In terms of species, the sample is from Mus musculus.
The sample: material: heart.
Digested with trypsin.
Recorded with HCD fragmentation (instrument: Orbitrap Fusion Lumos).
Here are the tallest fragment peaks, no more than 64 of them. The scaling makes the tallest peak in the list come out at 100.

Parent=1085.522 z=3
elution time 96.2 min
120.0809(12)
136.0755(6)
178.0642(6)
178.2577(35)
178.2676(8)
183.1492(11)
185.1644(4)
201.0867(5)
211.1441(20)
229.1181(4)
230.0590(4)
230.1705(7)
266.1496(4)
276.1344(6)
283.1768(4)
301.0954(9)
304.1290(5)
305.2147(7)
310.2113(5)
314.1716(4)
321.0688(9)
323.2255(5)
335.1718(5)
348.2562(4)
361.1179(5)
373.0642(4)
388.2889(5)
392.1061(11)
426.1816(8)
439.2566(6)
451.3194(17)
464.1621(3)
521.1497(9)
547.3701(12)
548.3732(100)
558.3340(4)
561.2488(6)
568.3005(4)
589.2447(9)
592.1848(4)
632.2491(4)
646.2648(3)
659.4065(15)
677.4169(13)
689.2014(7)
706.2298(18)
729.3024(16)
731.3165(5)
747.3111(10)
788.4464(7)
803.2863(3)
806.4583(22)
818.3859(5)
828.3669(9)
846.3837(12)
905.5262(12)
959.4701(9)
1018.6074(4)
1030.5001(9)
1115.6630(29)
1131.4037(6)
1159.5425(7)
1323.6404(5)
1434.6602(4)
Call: C[+57.0215]C[+57.0215]AEANPPAC[+57.0215]YGTVLAEFQPLVEEPK[+304.2071] (very high, 99%)
Theoretical neutral mass: 3253.5418 Da | Explained intensity: 65% | Bond coverage: 14 of 25 | From protein: Albumin (Alb, P07724) | Residues: 384-409 | Protein's organism: Mus musculus | Neutral mass: 3253.544 Da | Stretches of unproven order: P8-C10, Y11-Q19
Identified fragments: 120.0809: imm. F, 136.0755: imm. Y, 183.1492: int(PL-CO), 201.0867: int(AE), 211.1441: int(PL), 229.1181: int(VE), 266.1496: int(PPA), 276.1344: int(FQ), 305.2147: tag ion, 310.2113: int(PLV), 314.1716: int(LAE), 321.0688: b2, 361.1179: int(C[+57.0215]AE), 392.1061: b3, 426.1816: int(PPAC[+57.0215]), 439.2566: int(PLVE), 451.3194: y1, 521.1497: b4, 548.3732: y2, 558.3340: y7++, 568.3005: int(PLVEE), 589.2447: int(PPAC[+57.0215]Y), 592.1848: b5, 646.2648: int(PPAC[+57.0215]YG), 659.4065: y3-H2O, 677.4169: y3, 689.2014: b6-NH3, 706.2298: b6, 788.4464: y4-H2O, 803.2863: b7, 806.4583: y4, 905.5262: y5, 1018.6074: y6, 1115.6630: y7, 1131.4037: b10